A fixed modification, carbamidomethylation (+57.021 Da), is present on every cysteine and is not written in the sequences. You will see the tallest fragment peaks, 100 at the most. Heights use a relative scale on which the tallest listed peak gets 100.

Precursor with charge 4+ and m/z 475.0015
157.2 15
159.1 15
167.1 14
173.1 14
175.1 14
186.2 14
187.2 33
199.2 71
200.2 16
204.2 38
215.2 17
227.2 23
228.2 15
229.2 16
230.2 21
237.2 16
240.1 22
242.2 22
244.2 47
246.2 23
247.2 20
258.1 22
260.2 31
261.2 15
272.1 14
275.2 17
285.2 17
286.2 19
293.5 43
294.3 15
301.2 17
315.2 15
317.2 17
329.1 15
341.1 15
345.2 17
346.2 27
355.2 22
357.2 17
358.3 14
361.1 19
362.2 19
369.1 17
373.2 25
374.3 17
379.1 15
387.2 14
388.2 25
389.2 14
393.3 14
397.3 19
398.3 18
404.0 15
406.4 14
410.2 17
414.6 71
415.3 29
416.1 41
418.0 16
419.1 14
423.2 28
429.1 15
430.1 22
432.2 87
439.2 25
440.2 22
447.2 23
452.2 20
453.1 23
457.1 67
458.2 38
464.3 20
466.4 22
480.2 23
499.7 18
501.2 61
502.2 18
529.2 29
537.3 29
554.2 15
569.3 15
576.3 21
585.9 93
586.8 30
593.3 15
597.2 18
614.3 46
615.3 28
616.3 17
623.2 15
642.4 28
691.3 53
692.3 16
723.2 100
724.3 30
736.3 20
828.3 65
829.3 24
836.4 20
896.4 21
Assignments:
y2 275.2
y3 346.2
y6 691.3
y7 828.3
y7++ 414.6
y8++ 464.3
y9++ 499.7
y11++ 585.9
y12++ 642.4
b2 242.2
b3 341.1
b4 501.2
b5 614.3
b12+++ 432.2
b4 M+1 502.2
y6 M+1 692.3
y7 M+1 829.3
Suggested sequence: LKVCILGDAVHSEEAQK, probability 99%
Modifications: only the fixed ones; Elemental formula: C81H137N23O27S; Intensity explained: 27%; Cleavages seen: 12 of 16; Residues the ladder does not order: L1-K2, G7-D8, Q16-K17

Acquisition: Sample source (organism): Plasmodium berghei anka. Formaldehyde-fixed parasites lysed in RIPA, anti-HA magnetic bead immunoprecipitation, on-bead urea reduction/alkylation and trypsin digestion, C18 desalting; nanoLC-ESI-MS/MS DDA on Q Exactive Plus or Orbitrap Fusion Lumos, 90 min C18 gradient. Experimental condition: strain: ANKA; extract: anti-HA co-immunoprecipitation. The fragment scans are low resolution (about ±0.5 m/z).